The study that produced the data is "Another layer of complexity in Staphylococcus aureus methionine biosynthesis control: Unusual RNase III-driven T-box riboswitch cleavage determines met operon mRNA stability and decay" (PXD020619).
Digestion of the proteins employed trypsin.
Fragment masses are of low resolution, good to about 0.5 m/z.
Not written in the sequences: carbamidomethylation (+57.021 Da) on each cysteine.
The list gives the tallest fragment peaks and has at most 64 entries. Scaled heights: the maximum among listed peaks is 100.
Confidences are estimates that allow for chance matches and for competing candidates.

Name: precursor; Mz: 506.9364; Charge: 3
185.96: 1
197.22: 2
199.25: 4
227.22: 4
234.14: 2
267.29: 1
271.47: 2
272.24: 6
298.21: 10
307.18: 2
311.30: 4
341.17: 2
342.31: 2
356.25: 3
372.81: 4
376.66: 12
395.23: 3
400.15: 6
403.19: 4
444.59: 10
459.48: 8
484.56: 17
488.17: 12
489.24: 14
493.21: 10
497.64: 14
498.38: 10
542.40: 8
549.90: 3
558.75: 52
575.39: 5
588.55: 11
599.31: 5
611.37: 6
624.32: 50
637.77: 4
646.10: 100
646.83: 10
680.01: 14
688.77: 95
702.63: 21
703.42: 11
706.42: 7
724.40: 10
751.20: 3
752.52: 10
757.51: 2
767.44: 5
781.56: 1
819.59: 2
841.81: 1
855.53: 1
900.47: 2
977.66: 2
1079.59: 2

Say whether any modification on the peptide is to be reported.
Affirmative: a heavy SILAC label on K7 and a heavy SILAC label on R13.

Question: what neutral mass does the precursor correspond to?
1517.787 Da, found by subtracting 1.00728 from the m/z and multiplying the difference by 3.

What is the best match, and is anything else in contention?
AAEMLDK(+8.01)PIEDLR(+10.01) - 0.99

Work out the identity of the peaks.
y2 +LR(+10.01) (298.21), y4 +ED (542.40), y6 +PI (752.52), y6++ (376.66), y9++ +LDK(+8.01) (558.75), y10++ +M (624.32), y11++ +E (688.77), y12++ +A (724.40), b3 +AAE (272.24), b4 +M (403.19), b7 +LDK(+8.01) (767.44), b9 +PI (977.66), b9++ (489.24), b11++ +ED (611.37), y3-H2O (395.23), y9-H2O++ (549.90), y11-H2O++ (680.01), b5-H2O (498.38)

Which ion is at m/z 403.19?
The peak at m/z 403.19 is the ion b4, which here means the first 4 residues (AAEM), charge 1+.

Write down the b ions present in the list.
b3, b4, b7, b9 and b11.